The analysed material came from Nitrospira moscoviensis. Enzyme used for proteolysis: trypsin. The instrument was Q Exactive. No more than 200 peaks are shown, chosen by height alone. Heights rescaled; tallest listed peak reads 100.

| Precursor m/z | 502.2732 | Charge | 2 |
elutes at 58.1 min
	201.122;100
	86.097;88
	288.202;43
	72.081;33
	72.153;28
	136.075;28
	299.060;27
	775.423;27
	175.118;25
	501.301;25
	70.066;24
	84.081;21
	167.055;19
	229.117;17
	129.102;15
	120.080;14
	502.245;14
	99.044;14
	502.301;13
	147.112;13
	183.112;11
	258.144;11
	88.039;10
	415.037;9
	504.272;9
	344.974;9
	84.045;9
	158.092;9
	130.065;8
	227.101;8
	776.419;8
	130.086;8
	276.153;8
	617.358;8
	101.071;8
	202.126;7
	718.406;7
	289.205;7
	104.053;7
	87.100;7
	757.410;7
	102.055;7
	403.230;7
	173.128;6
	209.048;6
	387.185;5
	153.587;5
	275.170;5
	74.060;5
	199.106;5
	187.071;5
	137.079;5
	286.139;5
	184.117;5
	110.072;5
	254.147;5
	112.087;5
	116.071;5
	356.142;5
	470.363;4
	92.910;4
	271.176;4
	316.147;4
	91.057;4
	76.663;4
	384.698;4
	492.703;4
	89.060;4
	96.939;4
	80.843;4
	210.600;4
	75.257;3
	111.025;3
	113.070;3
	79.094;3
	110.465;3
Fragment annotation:
175.118  y1
288.202  y2
403.230  y3
504.272  y4
617.358  y5
718.406  y6
775.423  y7
229.117  b2
286.139  b3
387.185  b4
158.092  y1-17
271.176  y2-17
757.410  y7-18
88.039  a1
201.122  a2
258.144  a3
74.060  imm. T
86.097  imm. L/I
112.087  imm. R-17
87.100  imm. L/I iso1
202.126  a2 iso1
289.205  y2 iso1
776.419  y7 iso1
Rank 1: DLGTLTDLR
Estimated probability: 0.99
PTMs: none
Formula: C42H74N12O16
Monoisotopic mass: 1002.5346 Da
Share of listed intensity explained: 46%
Bond coverage: 7 of 8
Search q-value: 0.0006
Protein match: Bifunctional purine biosynthesis protein PurH (purH, A0A0K2GBZ2)
Location: 382-390
Protein's organism: Nitrospira moscoviensis